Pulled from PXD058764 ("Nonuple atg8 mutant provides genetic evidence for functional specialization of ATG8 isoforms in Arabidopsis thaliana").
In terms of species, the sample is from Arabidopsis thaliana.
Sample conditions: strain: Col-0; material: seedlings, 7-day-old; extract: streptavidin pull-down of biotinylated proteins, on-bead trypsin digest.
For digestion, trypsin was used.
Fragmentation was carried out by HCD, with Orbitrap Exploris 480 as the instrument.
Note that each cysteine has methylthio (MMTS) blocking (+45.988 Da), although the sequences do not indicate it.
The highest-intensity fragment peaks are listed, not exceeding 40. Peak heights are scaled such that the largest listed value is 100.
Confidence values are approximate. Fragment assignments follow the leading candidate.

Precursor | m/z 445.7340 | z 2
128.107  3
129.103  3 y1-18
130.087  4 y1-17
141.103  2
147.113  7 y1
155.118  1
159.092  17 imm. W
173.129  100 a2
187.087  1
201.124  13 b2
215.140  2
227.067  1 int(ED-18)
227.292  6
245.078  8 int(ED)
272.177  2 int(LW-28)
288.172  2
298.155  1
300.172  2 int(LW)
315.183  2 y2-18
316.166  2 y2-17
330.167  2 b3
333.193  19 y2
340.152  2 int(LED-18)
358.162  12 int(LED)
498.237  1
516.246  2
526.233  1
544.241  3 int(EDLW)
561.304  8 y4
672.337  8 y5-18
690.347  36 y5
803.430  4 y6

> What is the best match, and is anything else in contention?
1) SLEDLWK, 0.98

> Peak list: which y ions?
y1, y2, y4, y5 and y6.

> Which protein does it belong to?
Protein HEAT INTOLERANT 4 (HIT4, A2RVJ8), residues 146 to 152; the same sequence is also encoded elsewhere (other genes: 2).

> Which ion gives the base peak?
At m/z 173.129 the ion is a2, which denotes the first 2 residues (SL), charge 1+, minus CO.

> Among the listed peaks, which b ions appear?
b2 and b3.